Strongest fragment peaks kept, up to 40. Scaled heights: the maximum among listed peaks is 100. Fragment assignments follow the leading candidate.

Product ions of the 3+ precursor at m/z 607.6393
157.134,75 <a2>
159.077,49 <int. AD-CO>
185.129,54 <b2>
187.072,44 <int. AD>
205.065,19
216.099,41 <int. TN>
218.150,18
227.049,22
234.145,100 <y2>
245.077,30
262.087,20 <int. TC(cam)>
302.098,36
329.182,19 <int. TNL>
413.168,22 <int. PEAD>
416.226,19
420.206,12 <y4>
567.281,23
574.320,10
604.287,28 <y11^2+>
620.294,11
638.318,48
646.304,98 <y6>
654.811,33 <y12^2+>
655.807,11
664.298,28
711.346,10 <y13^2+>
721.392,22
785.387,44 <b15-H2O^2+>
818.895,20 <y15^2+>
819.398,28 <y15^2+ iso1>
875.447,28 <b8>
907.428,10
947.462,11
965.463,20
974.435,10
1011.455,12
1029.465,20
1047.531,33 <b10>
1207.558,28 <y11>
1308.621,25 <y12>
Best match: LATNLTC(cam)TATKPEADSK, probability 0.99
Calculated monoisotopic mass: 1819.8986 Da; Precursor mass error: -1.4 ppm; Observed mass: 1819.896 Da; Order taken from the database: L1-A2, T3-N4, C7-T8, A9-T10, P12-E13, A14-D15, S16-K17

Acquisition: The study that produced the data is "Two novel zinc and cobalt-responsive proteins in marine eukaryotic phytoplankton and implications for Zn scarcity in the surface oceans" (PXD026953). Recorded for this sample: organism: Thalassiosira pseudonana; strain: CCMP1335; material: whole cells; treatment: cobalt added (no zinc); time: log phase; medium: EDTA-buffered trace metal seawater medium. The protease here was trypsin. Source instrument: Q Exactive.